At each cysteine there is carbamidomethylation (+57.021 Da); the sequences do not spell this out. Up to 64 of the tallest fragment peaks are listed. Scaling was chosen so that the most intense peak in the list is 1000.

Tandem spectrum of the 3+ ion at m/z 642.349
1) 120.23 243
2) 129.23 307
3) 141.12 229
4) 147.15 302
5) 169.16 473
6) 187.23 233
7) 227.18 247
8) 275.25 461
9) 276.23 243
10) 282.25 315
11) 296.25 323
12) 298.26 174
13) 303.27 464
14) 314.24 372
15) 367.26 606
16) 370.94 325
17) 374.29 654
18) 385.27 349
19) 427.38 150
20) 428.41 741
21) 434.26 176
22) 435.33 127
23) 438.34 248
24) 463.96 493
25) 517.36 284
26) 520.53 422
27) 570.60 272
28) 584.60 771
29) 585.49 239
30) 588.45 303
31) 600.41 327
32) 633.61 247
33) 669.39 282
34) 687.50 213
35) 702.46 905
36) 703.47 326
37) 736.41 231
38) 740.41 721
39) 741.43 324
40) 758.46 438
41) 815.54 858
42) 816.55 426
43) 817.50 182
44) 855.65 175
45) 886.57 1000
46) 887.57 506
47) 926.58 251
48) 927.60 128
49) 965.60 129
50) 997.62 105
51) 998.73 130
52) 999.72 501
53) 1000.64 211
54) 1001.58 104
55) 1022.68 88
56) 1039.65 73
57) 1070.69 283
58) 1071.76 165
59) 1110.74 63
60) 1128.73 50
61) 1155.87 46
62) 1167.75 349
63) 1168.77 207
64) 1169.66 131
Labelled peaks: 147.15 = y1 +K, 276.23 = y2 +E, 517.36 = y4 +QI, 588.45 = y5 +A, 702.46 = y6 +N, 815.54 = y7 +L, 886.57 = y8 +A, 999.72 = y9 +L, 1070.69 = y10 +A, 1167.75 = y11 +P, 584.60 = y11^2+, 303.27 = b2 +(+26)-LY, 374.29 = b3 +A, 600.41 = b5 +PE, 687.50 = b6 +S, 758.46 = b7 +A, 855.65 = b8 +P, 926.58 = b9 +A, 463.96 = b9^2+, 1039.65 = b10 +L, 520.53 = b10^2+, 1110.74 = b11 +A, 129.23 = y1-H2O, 740.41 = b7-H2O, 275.25 = a2, 669.39 = b6-H2O or b13^2+, 703.47 = y6 iso1, 741.43 = b7-H2O iso1, 816.55 = y7 iso1, 887.57 = y8 iso1, 927.60 = b9 iso1, 1000.64 = y9 iso1, 1071.76 = y10 iso1, 1168.77 = y11 iso1
Ranked matches:
* (+26)-LYAPESAPALALNAQIEK, likely, 70%
Neutral mass: 1924.025 Da

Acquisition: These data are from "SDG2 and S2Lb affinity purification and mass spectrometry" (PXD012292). Source species: Arabidopsis thaliana. Conditions of this sample: material: seedlings; time: 10 days old. For digestion, trypsin was used. MS/MS acquired on Orbitrap Fusion. The fragment scans are low resolution (about ±0.5 m/z).